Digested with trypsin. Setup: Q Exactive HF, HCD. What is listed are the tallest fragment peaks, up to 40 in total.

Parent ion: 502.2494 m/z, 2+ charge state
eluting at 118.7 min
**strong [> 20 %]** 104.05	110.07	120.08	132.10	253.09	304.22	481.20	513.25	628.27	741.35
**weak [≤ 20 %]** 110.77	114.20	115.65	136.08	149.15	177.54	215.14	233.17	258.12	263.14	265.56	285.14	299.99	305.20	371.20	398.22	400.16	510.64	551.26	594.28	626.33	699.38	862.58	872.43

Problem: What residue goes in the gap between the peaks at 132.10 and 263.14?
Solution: Between the peaks lies a gap of 131.04, matching methionine (M), for which the residue mass is 131.04.

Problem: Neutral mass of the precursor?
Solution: (m/z − 1.00728) × 2 = 1002.484 Da.

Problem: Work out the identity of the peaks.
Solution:
m/z 132.10: y1 +L
m/z 263.14: y2 +M
m/z 398.22: b3 +IFH
m/z 513.25: b4 +D
m/z 626.33: b5 +L
m/z 741.35: b6 +D
m/z 233.17: a2
m/z 253.09: internal HD
m/z 285.14: internal FH
m/z 400.16: internal FHD
m/z 481.20: internal HDLD
m/z 104.05: M immonium
m/z 110.07: H immonium
m/z 120.08: F immonium

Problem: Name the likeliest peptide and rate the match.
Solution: IFHDLDML (99%)

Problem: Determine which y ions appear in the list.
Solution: y1 and y2.